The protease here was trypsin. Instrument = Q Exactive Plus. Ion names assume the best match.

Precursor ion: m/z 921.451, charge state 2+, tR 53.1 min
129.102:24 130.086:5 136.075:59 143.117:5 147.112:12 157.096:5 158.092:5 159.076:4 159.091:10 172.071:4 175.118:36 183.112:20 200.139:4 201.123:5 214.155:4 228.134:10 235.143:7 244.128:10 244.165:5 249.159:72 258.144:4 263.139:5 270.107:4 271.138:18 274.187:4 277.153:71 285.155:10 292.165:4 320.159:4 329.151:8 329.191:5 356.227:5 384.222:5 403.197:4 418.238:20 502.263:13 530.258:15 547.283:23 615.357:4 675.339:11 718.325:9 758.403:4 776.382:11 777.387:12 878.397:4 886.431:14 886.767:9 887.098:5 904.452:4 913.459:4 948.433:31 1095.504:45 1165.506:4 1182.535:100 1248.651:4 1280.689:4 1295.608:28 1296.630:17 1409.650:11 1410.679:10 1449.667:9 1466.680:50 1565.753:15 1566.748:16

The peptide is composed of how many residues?
A total of 16 residues.

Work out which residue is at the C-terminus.
Arginine [R].

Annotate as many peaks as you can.
- 175.12: y1 +R
- 274.19: y2 +V
- 418.24: y4 +GS
- 675.34: y6 +QE
- 776.38: y7 +T
- 948.43: y8 +D[Carbamidomethyl]
- 1095.50: y9 +F
- 1182.54: y10 +S
- 1409.65: y12 +NL
- 1466.68: y13 +G
- 1565.75: y14 +V
- 277.15: b2 +LY
- 547.28: b5 +VGN
- 1295.61: b11
- 158.09: y1-NH3
- 1165.51: y10-NH3
- 1449.67: y13-NH3
- 530.26: b5-NH3
- 249.16: a2
- 129.10: internal VG-CO
- 157.10: internal VG
- 172.07: internal GN
- 183.11: internal LS-H2O
- 200.14: internal NL-CO
- 201.12: internal LS
- 228.13: internal NL
- 235.14: internal YV-CO
- 244.13: internal GSV
- 263.14: internal YV
- 271.14: internal VGN
- 285.16: internal GNL
- 320.16: internal YVG
- 384.22: internal VGNL
- 136.08: imm(Y)
- 1566.75: y14 isotope

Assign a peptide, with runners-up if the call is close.
* LYVGNLSFD[Carbamidomethyl]TQEGSVR | 90%

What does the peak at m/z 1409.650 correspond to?
mz=1409.650; ion=y12; description=the last 12 residues (NLSFDTQEGSVR), charge 1+